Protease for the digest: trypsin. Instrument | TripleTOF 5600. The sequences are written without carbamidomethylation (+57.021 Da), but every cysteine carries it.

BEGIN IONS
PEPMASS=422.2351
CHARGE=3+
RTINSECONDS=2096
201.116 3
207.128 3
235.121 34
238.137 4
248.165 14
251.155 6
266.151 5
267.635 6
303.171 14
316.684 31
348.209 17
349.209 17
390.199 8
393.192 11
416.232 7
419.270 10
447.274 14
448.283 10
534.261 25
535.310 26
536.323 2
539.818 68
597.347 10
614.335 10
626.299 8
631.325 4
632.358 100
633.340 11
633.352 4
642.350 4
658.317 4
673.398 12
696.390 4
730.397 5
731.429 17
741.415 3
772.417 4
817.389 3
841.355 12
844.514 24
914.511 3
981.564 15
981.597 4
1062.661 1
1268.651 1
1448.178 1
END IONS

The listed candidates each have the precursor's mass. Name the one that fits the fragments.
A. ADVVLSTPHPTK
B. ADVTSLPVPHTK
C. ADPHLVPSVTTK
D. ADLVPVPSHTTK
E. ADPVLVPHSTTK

C. Series b and y, matched ions: 2 for A, 2 for B, 14 for C, 3 for D and 4 for E.

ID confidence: very strong
Identified fragments: y6 (632.36), y10²⁺ (539.82), int. PH (235.12), y6²⁺ (316.68), y5 (535.31), b5 (534.26), y8 (844.51), y3 (349.21), y7 (731.43), y9 (981.56), y2 (248.17), int. PHLV (447.27), b6 (633.34), y4 (448.28), precursor-H2O³⁺ (416.23), b5²⁺ (267.64), b7 (730.40)